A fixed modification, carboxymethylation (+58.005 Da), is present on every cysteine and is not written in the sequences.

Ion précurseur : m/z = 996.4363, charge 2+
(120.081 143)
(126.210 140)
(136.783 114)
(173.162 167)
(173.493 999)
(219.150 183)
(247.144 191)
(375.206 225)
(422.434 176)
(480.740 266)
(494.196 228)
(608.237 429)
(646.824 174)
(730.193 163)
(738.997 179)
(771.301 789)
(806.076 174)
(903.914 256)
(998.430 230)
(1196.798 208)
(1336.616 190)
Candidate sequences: {"VFQSSTSQEQVYNDCAK": "90%"}
PTMs: only the fixed ones; Calculated mass: 1990.8578 Da; Error: +0.1 ppm; Matched intensity: 43%; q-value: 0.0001; Protein: Kinesin-1 heavy chain (KIF5B, P33176); Protein positions: 51-67; Taxon: Homo sapiens
Labelled peaks:
y6+	771.30
y5+	608.24
y8+	998.43
y4+	494.20
b3+	375.21
b2+	247.14
a2+	219.15
imm(F)	120.08

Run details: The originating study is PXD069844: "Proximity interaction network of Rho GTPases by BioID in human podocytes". The sample derives from Homo sapiens. Sample conditions: material: immortalized podocytes, streptavidin pulldown; treatment: BioID bait Rac1; genotype: nucleotide-free mutant. Proteins were proteolysed with trypsin. Note that the instrument was Orbitrap Fusion.